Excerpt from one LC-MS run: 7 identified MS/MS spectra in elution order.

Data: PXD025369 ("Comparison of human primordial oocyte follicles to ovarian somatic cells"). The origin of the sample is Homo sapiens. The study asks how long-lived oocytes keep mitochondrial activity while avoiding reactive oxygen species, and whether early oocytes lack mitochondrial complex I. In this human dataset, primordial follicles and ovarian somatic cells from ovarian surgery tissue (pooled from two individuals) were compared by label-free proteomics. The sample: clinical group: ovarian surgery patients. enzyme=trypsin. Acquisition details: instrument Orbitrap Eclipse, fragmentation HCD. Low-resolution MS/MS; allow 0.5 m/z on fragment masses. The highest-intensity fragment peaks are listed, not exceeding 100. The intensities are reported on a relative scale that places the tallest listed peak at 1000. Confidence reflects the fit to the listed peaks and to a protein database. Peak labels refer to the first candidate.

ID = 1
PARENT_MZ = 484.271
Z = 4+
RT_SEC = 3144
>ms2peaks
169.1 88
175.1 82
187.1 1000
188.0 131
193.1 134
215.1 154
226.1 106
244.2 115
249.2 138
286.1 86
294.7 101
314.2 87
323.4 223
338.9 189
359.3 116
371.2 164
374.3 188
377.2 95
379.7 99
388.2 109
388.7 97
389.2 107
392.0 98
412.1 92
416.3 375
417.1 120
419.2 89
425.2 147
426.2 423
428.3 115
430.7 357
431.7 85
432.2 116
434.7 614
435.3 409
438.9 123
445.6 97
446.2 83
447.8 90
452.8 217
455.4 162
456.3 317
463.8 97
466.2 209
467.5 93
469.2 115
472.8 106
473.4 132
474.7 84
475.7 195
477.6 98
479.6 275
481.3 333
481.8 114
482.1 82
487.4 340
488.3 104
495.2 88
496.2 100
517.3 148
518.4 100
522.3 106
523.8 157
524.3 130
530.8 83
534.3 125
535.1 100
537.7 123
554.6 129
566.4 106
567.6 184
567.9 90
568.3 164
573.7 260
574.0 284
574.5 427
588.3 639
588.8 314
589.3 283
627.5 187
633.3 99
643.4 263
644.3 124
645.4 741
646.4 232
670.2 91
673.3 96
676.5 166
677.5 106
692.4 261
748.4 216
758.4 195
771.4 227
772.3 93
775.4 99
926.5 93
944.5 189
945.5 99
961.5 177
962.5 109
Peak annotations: a_2 = 187.1 | b_2 = 215.1 | y_3 = 416.3 | y_3 13C = 417.1 | y_9^2+ = 472.8 | y_4 = 487.4 | y_4 13C = 488.3 | y_10^2+ or y_14^3+ = 522.3 | b_10^2+ = 523.8 | b_11^2+ = 588.8 | y_6-H2O or y_12-H2O^2+ = 627.5 | y_6 = 645.4 | y_6 13C = 646.4 | y_9 = 944.5 | y_9 13C = 945.5
Peptide: DVGPHRDLVGELGTALRK at M+1
Probability correct: 99%

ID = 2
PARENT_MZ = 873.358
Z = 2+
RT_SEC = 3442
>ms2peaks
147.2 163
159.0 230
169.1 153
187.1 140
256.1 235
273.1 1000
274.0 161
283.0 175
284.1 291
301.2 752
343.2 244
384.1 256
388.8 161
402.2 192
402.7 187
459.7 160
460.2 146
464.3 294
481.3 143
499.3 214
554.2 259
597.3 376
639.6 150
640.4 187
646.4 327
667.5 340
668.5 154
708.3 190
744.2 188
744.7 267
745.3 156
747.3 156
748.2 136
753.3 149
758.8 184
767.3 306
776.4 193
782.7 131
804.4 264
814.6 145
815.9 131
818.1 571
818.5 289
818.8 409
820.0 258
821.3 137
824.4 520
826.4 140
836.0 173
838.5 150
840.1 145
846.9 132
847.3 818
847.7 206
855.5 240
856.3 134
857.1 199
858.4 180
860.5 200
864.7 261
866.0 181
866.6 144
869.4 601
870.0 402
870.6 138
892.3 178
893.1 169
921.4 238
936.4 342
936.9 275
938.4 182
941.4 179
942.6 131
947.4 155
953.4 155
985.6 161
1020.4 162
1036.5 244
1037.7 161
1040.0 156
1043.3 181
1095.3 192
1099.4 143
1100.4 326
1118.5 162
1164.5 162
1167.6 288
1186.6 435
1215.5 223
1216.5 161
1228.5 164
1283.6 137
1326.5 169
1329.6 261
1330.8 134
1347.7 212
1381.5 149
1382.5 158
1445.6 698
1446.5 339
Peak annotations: y_1 = 147.2 | immonium W = 159.0 | a_2 = 273.1 | b_2-H2O = 283.0 | b_2-NH3 = 284.1 | b_2 = 301.2 | y_3 = 343.2 | b_3-H2O or y_7^2+ = 384.1 | b_3 = 402.2 | y_5-H3PO4 = 499.3 | y_5 = 597.3 | b_5 = 646.4 | y_7 = 767.3 | y_9-H3PO4 = 855.5 | y_9-H3PO4 13C = 856.3 | y_9 = 953.4 | b_9 = 1036.5 | y_10 = 1100.4 | y_11 = 1215.5 | y_11 13C = 1216.5 | y_12-H2O = 1326.5 | y_13-H3PO4 = 1347.7 | y_13 = 1445.6 | y_13 13C = 1446.5
Peptide: NWTEDM[Oxidation]EGGISS[Phospho]PVK
Probability correct: 85%
Close rivals: NWTEDM[Oxidation]EGGIS[Phospho]SPVK (confidence 10%)
The fragments leave the site open.

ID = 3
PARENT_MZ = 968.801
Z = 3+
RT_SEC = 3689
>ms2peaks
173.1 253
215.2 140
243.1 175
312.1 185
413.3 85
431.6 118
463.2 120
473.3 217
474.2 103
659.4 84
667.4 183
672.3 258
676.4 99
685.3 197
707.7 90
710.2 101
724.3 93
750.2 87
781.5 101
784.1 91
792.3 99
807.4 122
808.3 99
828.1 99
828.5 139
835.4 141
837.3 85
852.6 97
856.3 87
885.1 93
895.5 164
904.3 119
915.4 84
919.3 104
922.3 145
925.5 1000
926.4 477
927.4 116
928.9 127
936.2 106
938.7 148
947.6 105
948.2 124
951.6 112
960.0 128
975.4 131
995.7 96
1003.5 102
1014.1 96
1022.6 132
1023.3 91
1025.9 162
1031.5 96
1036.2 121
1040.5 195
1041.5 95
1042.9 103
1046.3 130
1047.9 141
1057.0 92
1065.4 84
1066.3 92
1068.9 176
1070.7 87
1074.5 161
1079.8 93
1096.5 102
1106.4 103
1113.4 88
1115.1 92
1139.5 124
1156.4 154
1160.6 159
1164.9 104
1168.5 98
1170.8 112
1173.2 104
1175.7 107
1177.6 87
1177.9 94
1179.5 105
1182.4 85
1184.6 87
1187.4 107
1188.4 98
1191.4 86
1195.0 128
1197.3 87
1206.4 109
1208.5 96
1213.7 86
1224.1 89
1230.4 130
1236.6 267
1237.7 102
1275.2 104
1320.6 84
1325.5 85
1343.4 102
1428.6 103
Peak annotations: b_2 = 243.1 | y_4 = 473.3 | b_6 = 659.4 | y_6 = 672.3 | b_13^2+ = 710.2 | b_14^2+ = 784.1 | y_8 = 828.5 | y_9 = 925.5 | y_9 13C = 926.4 | y_10 = 1040.5 | y_10 13C = 1041.5 | y_11 = 1139.5 | y_23^2+ = 1224.1 | y_12 = 1236.6 | y_12 13C = 1237.7
Peptide: ELLTSDSPPHNDIM[Oxidation]TPVDPGVAQPNSR at M+1
Probability correct: 95%

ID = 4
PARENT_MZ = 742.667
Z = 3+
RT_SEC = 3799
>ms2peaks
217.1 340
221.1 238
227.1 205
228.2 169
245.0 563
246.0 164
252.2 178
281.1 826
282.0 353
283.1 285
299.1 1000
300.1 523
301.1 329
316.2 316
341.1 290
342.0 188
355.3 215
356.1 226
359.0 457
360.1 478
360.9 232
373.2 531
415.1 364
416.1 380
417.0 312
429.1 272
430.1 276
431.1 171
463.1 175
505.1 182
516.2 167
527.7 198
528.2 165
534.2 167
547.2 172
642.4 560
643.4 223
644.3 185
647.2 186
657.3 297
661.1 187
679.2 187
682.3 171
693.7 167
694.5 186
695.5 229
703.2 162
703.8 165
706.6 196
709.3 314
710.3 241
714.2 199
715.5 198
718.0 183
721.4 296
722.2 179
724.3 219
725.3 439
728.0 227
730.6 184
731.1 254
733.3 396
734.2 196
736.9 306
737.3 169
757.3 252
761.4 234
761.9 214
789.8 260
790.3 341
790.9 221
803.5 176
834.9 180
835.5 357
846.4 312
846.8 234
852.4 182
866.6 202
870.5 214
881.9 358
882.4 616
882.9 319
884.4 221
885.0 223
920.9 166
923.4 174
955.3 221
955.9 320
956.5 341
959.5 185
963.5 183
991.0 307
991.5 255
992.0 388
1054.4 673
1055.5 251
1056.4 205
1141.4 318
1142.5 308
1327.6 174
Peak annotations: a_2 = 217.1 | b_2-H2O = 227.1 | b_2 = 245.0 | b_3 = 316.2 | y_3-NH3 = 356.1 | y_3 = 373.2 | b_4 = 463.1 | b_5-H2O = 516.2 | y_10^2+ = 527.7 | b_5 = 534.2 | y_6 = 642.4 | y_6 13C = 643.4 | b_6 = 647.2 | y_13^2+ = 733.3 | y_7 = 757.3 | y_14^2+ or b_8 = 761.4 | y_15^2+ = 790.3 | y_16^2+ = 846.4 | y_8-H2O = 852.4 | y_8 = 870.5 | y_17^2+ = 882.4 | y_18^2+ = 955.9 | y_19^2+ = 991.0 | y_10 = 1054.4 | y_11 = 1141.4 | y_12 = 1327.6
Peptide: DEAM[Oxidation]AIGGHWSPSLDGPDPEK at M+1
Probability correct: 99%

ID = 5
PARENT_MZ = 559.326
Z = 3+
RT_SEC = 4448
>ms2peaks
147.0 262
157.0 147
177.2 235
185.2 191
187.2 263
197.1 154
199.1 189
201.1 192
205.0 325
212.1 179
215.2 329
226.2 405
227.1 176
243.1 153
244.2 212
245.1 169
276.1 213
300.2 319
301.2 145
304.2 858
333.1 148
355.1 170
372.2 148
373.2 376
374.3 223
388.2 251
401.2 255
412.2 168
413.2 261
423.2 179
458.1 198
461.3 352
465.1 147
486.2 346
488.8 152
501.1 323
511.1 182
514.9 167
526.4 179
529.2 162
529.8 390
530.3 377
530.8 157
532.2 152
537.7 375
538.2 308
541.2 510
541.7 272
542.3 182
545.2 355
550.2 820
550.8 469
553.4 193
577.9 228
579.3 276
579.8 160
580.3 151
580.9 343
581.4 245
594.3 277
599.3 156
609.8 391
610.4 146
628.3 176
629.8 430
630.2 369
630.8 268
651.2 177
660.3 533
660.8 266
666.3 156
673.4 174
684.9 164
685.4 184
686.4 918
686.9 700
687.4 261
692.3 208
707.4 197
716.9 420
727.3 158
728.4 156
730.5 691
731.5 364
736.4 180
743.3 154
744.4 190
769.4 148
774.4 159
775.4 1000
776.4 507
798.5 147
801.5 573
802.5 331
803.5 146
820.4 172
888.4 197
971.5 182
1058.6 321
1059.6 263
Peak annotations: y_1 = 147.0 | a_2 = 177.2 | b_2 = 205.0 | a_3 = 276.1 | b_3 = 304.2 | y_8^2+ = 401.2 | y_9^2+ or y_14^3+ = 458.1 | y_4 = 461.3 | y_10^2+ = 486.2 | y_11^2+ = 529.8 | y_12^2+ = 579.3 | y_13^2+ = 629.8 | y_6 = 673.4 | y_14^2+ = 686.4 | y_7 = 730.5 | y_7 13C = 731.5 | y_8 = 801.5 | y_8 13C = 802.5 | y_10 = 971.5 | y_11 = 1058.6 | y_11 13C = 1059.6
Peptide: M[Oxidation]GVITVSGLAGLVSARK at M+1
Probability correct: 99%

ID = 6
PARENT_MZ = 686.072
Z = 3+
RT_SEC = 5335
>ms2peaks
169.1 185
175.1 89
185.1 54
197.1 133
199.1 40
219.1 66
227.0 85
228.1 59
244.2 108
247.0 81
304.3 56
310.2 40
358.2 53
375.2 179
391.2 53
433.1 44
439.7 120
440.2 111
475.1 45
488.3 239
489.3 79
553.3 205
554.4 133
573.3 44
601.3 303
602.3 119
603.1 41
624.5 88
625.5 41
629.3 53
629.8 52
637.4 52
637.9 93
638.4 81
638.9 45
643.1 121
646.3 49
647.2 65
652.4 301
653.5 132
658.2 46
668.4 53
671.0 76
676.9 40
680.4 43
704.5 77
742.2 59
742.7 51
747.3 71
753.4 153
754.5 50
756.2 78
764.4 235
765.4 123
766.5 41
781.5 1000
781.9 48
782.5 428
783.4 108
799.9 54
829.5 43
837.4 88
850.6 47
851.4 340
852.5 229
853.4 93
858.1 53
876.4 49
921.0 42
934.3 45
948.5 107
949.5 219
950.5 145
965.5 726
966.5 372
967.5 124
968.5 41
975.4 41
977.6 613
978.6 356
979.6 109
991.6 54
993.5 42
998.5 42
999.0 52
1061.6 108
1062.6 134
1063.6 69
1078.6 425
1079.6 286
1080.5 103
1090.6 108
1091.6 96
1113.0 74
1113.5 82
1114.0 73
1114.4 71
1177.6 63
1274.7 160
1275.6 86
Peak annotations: y_1 = 175.1 | y_2 = 304.3 | b_3-NH3 = 310.2 | y_3 = 375.2 | b_7^2+ = 391.2 | b_8^2+ = 439.7 | y_4 = 488.3 | b_5 = 553.3 | y_5 = 601.3 | y_5 13C = 602.3 | b_6 = 652.4 | b_6 13C = 653.5 | y_6 = 764.4 | y_6 13C = 765.4 | b_7 = 781.5 | a_8 = 850.6 | y_7 = 851.4 | y_7 13C = 852.5 | y_8-NH3 = 948.5 | y_8 = 965.5 | y_8 13C = 966.5 | b_9 = 977.6 | y_9-NH3 = 1061.6 | y_9 = 1078.6 | y_9 13C = 1079.6 | b_10 = 1090.6 | y_10 = 1177.6 | y_11 = 1274.7 | y_11 13C = 1275.6
Peptide: VRALLVEPVINSYLLAER at M+1
Probability correct: 99%

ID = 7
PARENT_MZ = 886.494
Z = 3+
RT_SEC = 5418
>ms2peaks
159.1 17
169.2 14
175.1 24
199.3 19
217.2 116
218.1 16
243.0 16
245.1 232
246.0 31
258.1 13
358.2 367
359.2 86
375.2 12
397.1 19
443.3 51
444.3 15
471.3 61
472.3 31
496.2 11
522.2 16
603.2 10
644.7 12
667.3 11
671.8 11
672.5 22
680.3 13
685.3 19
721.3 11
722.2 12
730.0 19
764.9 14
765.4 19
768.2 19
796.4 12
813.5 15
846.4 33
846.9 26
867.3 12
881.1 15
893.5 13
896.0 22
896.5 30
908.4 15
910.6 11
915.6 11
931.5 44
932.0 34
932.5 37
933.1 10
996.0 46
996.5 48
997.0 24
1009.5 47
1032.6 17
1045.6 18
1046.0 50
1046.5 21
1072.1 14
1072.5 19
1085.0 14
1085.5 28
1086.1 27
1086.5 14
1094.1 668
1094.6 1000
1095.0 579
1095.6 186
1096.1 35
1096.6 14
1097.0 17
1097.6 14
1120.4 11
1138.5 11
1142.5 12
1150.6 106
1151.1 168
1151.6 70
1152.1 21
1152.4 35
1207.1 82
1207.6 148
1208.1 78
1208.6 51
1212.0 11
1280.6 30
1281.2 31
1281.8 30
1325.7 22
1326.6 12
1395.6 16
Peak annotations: y_1 = 175.1 | a_2 = 217.2 | b_2 = 245.1 | b_3 = 358.2 | b_3 13C = 359.2 | a_4 = 443.3 | b_4 = 471.3 | y_16^2+ = 846.4 | y_17^2+ = 896.0 | y_18^2+ = 931.5 | y_19^2+ = 996.0 | y_21^2+ = 1094.6 | y_22^2+ = 1151.1 | y_23^2+ = 1207.6 | y_24^2+ = 1280.6 | y_13-NH3 = 1325.7 | y_13-NH3 13C = 1326.6
Peptide: PFLLPVEAVYSVPGRGTVVTGTLER
Probability correct: 99%